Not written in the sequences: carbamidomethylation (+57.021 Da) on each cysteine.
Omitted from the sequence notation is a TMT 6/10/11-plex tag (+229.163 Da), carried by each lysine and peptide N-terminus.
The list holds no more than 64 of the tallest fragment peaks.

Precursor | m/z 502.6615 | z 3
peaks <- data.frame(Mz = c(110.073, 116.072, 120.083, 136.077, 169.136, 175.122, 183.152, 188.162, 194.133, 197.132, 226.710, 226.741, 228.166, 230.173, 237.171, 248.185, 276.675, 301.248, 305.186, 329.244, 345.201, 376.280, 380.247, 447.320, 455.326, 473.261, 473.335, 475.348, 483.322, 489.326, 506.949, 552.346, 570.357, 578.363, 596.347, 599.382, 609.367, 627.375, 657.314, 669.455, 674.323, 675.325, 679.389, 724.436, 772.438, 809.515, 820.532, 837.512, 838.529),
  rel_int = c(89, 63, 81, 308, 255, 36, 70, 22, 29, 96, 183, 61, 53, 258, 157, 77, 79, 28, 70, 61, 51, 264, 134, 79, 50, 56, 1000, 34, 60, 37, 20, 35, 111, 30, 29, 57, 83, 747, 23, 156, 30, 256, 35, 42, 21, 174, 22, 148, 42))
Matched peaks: 376.280 y1 +K | 473.335 y2 +P | 237.171 y2 2+ | 669.455 y4 +PV | 483.322 b3 +GPV | 570.357 b4 +S | 627.375 b5 +G | 724.436 b6 +P | 837.512 b7 +L | 552.346 b4-H2O | 609.367 b5-H2O | 455.326 a3 | 599.382 a5 | 809.515 a7 | 169.136 int PV-CO | 197.132 int PV | 230.173 whole tag | 838.529 b7 iso1
Candidate: GPVSGPLPVPK (0.99)
PTMs: only the fixed ones
Calculated mass: 1504.9383 Da
Explained intensity: 63%
Bond coverage: 7 of 10
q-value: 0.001

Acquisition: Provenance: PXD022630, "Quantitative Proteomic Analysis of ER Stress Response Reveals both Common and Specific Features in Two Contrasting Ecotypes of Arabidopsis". In terms of species, the sample is from Arabidopsis thaliana. Sample conditions: material: whole seedlings. Cleaved with trypsin. MS2 spectra: HCD, acquired on Q Exactive.